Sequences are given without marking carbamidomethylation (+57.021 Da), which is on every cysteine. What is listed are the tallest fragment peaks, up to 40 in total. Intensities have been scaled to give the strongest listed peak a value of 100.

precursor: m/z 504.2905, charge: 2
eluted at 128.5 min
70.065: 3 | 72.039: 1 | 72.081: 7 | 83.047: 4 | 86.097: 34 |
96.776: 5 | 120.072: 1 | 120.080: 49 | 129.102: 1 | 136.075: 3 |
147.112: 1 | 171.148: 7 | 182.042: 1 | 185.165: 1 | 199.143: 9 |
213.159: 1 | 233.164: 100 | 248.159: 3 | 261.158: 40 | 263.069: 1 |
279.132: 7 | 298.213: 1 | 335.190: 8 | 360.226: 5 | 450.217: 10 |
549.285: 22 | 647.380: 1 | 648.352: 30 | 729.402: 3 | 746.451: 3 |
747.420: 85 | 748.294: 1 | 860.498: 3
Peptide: FIVVVDSTK - 0.99
Modifications: none; Chemical formula: C47H78N10O14; Error: -3.4 ppm; Matched intensity: 92%; Order not shown by the fragments: none
Fragment matches:
70.065: 3 "?" | 72.039: 1 "?" | 72.081: 7 "immonium V" | 83.047: 4 "?" | 86.097: 34 "immonium L/I" |
96.776: 5 "?" | 120.072: 1 "?" | 120.080: 49 "immonium F" | 129.102: 1 "y_1-H2O" | 136.075: 3 "?" |
147.112: 1 "y_1" | 171.148: 7 "int(VV-CO)" | 182.042: 1 "?" | 185.165: 1 "int(IV-CO)" | 199.143: 9 "int(VV)" |
213.159: 1 "int(IV)" | 233.164: 100 "a_2" | 248.159: 3 "y_2" | 261.158: 40 "b_2" | 263.069: 1 "?" |
279.132: 7 "?" | 298.213: 1 "int(VVV)" | 335.190: 8 "y_3" | 360.226: 5 "b_3" | 450.217: 10 "y_4" |
549.285: 22 "y_5" | 647.380: 1 "?" | 648.352: 30 "y_6" | 729.402: 3 "?" | 746.451: 3 "?" |
747.420: 85 "y_7" | 748.294: 1 "?" | 860.498: 3 "y_8"

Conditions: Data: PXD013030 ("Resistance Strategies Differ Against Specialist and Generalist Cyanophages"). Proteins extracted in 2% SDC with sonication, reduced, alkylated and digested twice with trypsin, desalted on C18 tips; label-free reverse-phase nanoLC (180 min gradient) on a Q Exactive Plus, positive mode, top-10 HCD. Digestion: trypsin. Dissociation method: HCD.